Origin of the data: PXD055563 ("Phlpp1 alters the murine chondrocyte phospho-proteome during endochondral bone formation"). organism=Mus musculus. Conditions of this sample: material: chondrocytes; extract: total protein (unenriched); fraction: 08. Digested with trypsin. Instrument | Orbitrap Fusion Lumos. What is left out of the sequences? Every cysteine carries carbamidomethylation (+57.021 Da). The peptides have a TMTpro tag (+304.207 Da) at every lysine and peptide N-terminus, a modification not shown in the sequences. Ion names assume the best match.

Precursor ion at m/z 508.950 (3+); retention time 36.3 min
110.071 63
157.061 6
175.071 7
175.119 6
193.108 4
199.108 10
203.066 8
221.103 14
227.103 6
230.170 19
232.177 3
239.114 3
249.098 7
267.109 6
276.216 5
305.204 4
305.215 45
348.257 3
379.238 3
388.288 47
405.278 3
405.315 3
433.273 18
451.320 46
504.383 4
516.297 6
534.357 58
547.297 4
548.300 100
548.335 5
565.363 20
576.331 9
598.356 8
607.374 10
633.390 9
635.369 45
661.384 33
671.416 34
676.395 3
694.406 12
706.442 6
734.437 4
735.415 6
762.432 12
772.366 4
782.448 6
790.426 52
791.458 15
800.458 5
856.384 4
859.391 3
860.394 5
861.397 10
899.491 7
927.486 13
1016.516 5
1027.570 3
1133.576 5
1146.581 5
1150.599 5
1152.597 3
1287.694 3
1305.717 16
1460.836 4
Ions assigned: 451.320 [y1], 598.356 [y2], 735.415 [y3], 433.273 [b1], 548.300 [b2], 661.384 [b3], 790.426 [b4], 927.486 [b5], 534.357 [y2-CH4SO], 671.416 [y3-CH4SO], 800.458 [y4-CH4SO], 405.278 [a1], 633.390 [a3], 762.432 [a4], 899.491 [a5], 110.071 [immonium H], 305.215 [intact tag]
Interpretation: QDIEHM[Oxidation]K
Confidence in the match: almost certain, 99%
Mods: oxidation on M6
Share of listed intensity explained: 57%
Cleavages seen: 6 of 6
From protein: Collagen alpha-1(XI) chain (Col11a1, Q61245)
Protein positions: 1586-1592
Protein's organism: Mus musculus
Order taken from the database: none